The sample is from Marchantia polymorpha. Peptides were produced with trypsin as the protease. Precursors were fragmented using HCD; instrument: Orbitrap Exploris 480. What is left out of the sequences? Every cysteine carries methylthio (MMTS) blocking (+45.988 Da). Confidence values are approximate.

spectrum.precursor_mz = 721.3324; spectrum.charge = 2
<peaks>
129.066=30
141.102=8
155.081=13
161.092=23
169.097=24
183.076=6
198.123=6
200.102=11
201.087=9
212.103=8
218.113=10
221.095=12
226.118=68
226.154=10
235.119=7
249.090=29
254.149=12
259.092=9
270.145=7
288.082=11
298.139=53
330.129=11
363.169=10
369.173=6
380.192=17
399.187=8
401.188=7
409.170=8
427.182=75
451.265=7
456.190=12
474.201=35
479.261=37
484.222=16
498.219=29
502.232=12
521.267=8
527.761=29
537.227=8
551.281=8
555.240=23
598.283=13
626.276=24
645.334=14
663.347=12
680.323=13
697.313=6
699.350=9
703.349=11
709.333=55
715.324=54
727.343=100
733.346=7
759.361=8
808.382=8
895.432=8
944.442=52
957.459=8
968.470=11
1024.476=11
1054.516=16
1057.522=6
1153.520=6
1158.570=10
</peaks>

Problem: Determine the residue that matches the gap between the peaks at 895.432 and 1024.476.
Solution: The gap comes to 129.044. The residue that fits is glutamate (E), residue mass 129.043.

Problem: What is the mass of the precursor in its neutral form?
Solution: 1440.650 Da, the result of (m/z minus 1.00728) times 2.

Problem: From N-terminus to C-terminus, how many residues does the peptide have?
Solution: Residues: 15.

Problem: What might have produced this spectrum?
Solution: M[Oxidation]TPQPGVPAEEAGAA
Match confidence: almost certain, 99%

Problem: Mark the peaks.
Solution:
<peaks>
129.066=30 [?]
141.102=8 [?]
155.081=13 [?]
161.092=23 [y2]
169.097=24 [?]
183.076=6 [?]
198.123=6 [?]
200.102=11 [y3-H2O]
201.087=9 [?]
212.103=8 [?]
218.113=10 [y3]
221.095=12 [a2]
226.118=68 [?]
226.154=10 [?]
235.119=7 [?]
249.090=29 [b2]
254.149=12 [internal PGV]
259.092=9 [?]
270.145=7 [?]
288.082=11 [?]
298.139=53 [internal PAE]
330.129=11 [internal AEE]
363.169=10 [?]
369.173=6 [?]
380.192=17 [internal PQPG]
399.187=8 [?]
401.188=7 [?]
409.170=8 [?]
427.182=75 [internal PAEE]
451.265=7 [?]
456.190=12 [b4-H2O]
474.201=35 [b4]
479.261=37 [internal PQPGV]
484.222=16 [?]
498.219=29 [internal PAEEA]
502.232=12 [?]
521.267=8 [?]
527.761=29 [?]
537.227=8 [?]
551.281=8 [internal PGVPAE]
555.240=23 [internal PAEEAG]
598.283=13 [?]
626.276=24 [?]
645.334=14 [?]
663.347=12 [b7-CH4SO]
680.323=13 [?]
697.313=6 [y8-H2O]
699.350=9 [a7]
703.349=11 [?]
709.333=55 [b7-H2O]
715.324=54 [y8]
727.343=100 [b7]
733.346=7 [?]
759.361=8 [?]
808.382=8 [?]
895.432=8 [b9]
944.442=52 [?]
957.459=8 [?]
968.470=11 [y11]
1024.476=11 [b10]
1054.516=16 [?]
1057.522=6 [?]
1153.520=6 [b11]
1158.570=10 [?]
</peaks>

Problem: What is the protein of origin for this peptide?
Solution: Ribulose bisphosphate carboxylase large chain (rbcL, X2KVH6), residues 42 to 56; it is shared, with other genes numbering 1.

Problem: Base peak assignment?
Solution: m/z 727.343 is due to b7, that is, the first 7 residues (MTPQPGV), charge 1+.